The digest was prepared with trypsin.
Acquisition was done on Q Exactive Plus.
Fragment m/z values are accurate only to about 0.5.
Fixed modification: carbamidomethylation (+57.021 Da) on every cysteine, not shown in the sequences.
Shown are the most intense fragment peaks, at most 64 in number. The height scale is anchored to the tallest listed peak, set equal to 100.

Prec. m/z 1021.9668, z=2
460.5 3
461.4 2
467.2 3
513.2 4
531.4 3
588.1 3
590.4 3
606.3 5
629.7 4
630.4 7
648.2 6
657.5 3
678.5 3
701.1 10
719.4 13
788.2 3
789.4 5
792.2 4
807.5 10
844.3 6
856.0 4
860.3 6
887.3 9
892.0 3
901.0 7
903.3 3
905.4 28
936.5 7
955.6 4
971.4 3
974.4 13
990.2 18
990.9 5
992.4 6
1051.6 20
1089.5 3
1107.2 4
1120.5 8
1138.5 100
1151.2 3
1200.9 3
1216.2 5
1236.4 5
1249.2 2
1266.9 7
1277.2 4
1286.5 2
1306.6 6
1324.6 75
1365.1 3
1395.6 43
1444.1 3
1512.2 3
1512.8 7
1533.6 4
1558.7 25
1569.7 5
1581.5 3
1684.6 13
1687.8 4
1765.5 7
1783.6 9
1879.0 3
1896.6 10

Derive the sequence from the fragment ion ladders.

A neutral mass of 2041.919 Da follows from the precursor at m/z 1021.9668 with charge 2+.

y ladder, read from the C-terminal end, beginning with water plus a proton (19.018):
y(n) 531.4: +512.4 = a gap of unknown composition
y(n) 678.5: +147.1 = a mass that would fit F, or M(+15.99)
y(n) 807.5: +129.0 = E
y(n) 936.5: +129.0 = E
y(n) 1051.6: +115.1 = D
y(n) 1138.5: +86.9 = S
y(n) 1324.6: +186.1 = W
y(n) 1395.6: +71.0 = A
y(n) 1558.7: +163.1 = Y
y(n) 1687.8: +129.1 = E
Mass difference, last y ion to MH+: 355.1 = a gap of unknown composition

b series, read from the N-terminus, beginning at a proton (1.007):
b(n) 648.2: +647.2 = a gap of unknown composition
b(n) 719.4: +71.2 = A
b(n) 905.4: +186.0 = W
b(n) 992.4: +87.0 = S
b(n) 1236.4: +244.0 = a gap, perhaps D + E, or F + P, or L/I + M, or M(+15.99) + P
b(n) 1569.7: +333.3 = a gap, perhaps F + W, or M(+15.99) + W
b(n) 1684.6: +114.9 = D
b(n) 1783.6: +99.0 = V
b(n) 1896.6: +113.0 = L/I
Whole peptide (MH+, less water) minus the last b ion: 128.3 = K/Q

The complement of y 531.4 lies 57.2 from b 1569.7: G

Sequence with mass gaps: <355.1>EYAWSDEE<147.1>GDVL(K/Q). Leu and Ile weigh the same, so both are written L.

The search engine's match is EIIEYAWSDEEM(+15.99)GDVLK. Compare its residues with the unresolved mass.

- EII: calculated 355.211, observed 355.1
- M(+15.99): calculated 147.035, observed 147.1
The peptide's calculated mass is 2041.919 Da.

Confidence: almost certain
Identified fragments: 467.2 [b(4)-H2O], 513.2 [y(5)-H2O], 531.4 [y(5)], 630.4 [b(5)-H2O], 648.2 [b(5)], 678.5 [y(6)], 701.1 [b(6)-H2O], 719.4 [b(6)], 789.4 [y(7)-H2O], 807.5 [y(7)], 844.3 [y(14) 2+], 887.3 [b(7)-H2O], 901.0 [y(15) 2+], 905.4 [b(7)], 936.5 [y(8)], 974.4 [b(8)-H2O], 992.4 [b(8)], 1051.6 [y(9)], 1089.5 [b(9)-H2O], 1120.5 [y(10)-H2O], 1138.5 [y(10)], 1236.4 [b(10)], 1306.6 [y(11)-H2O], 1324.6 [y(11)], 1395.6 [y(12)], 1558.7 [y(13)], 1569.7 [b(13)], 1684.6 [b(14)], 1687.8 [y(14)], 1783.6 [b(15)], 1879.0 [b(16)-H2O], 1896.6 [b(16)]